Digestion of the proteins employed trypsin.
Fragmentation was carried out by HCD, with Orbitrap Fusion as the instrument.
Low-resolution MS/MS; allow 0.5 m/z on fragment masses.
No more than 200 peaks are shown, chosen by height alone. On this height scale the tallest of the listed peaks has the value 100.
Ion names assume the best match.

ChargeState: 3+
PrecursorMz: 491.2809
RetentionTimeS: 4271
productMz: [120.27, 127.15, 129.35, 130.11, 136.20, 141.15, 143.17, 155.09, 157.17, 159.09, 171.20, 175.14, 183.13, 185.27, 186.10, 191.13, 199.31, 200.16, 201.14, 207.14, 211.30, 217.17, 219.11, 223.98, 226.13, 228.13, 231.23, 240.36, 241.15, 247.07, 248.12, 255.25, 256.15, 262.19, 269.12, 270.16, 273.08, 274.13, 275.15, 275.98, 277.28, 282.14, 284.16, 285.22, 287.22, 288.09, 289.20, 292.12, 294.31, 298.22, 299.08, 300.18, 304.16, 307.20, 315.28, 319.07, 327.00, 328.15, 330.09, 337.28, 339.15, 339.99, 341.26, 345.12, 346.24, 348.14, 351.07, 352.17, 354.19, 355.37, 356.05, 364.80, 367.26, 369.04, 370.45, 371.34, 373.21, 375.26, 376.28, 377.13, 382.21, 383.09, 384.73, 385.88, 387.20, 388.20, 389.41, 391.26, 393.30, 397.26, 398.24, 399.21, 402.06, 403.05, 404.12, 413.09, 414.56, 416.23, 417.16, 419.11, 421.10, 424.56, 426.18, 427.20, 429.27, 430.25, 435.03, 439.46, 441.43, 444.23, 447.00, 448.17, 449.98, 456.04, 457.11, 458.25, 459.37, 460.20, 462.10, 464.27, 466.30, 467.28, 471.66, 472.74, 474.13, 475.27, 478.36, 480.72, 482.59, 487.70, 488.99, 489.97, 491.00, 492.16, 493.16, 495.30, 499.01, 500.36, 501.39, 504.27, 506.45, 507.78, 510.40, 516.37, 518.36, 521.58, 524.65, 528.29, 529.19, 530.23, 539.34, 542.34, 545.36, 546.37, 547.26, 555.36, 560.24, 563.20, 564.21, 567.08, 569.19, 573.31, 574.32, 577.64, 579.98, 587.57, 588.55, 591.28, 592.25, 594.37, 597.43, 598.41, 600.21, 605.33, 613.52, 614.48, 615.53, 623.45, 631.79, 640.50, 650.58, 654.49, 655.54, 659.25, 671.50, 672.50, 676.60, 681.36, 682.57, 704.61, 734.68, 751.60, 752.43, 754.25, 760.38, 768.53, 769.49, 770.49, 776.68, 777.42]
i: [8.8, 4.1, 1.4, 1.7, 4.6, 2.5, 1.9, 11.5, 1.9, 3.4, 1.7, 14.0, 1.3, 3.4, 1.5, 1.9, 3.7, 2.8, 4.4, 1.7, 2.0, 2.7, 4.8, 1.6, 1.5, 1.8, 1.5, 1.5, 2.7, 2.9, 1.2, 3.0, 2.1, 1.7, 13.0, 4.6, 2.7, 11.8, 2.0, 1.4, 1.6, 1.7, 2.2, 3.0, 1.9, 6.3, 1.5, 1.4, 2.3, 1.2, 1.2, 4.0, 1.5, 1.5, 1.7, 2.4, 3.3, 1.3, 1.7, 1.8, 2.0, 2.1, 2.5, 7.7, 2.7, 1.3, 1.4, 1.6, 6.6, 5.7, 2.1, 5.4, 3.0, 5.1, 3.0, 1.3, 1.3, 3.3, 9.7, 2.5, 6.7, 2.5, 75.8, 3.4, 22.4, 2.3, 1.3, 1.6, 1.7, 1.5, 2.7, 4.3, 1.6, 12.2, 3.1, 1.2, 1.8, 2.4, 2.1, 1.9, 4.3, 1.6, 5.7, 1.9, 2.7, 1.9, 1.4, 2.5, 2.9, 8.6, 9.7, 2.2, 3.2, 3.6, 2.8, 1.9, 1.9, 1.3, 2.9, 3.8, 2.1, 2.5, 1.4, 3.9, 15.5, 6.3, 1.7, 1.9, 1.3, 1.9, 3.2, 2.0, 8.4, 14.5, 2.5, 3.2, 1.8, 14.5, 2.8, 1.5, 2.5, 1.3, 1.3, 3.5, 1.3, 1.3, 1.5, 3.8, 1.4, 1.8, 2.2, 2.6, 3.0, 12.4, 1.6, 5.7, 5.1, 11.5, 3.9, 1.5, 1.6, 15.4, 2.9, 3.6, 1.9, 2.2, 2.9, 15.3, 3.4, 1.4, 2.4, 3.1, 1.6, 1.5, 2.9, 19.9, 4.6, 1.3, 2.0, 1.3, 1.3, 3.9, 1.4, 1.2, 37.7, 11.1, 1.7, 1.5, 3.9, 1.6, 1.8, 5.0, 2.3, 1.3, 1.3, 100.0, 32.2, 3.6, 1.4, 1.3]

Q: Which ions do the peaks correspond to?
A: [(175.14, "y_1"), (387.20, "y_3"), (500.36, "y_4"), (614.48, "y_5"), (671.50, "y_6"), (768.53, "y_7"), (384.73, "y_7^2"), (591.28, "b_6"), (403.05, "b_4-H2O"), (474.13, "b_5-H2O"), (573.31, "b_6-H2O"), (563.20, "a_6"), (274.13, "y_2 or b_3-H2O"), (388.20, "y_3+i"), (404.12, "b_4-H2O+i"), (475.27, "b_5-H2O+i"), (501.39, "y_4+i"), (574.32, "b_6-H2O+i"), (592.25, "b_6+i"), (615.53, "y_5+i"), (672.50, "y_6+i"), (769.49, "y_7+i")]

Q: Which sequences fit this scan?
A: FGSEAVIPGNIIVR
P(correct): 99%
Competing matches: none

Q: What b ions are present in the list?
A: b6.

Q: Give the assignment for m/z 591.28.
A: Identity of m/z 591.28: b_6 - the first 6 residues (FGSEAV), charge 1+.

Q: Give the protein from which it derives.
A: Large ribosomal subunit protein bL27 (rpmA, A9VYM7), residues 26 to 39.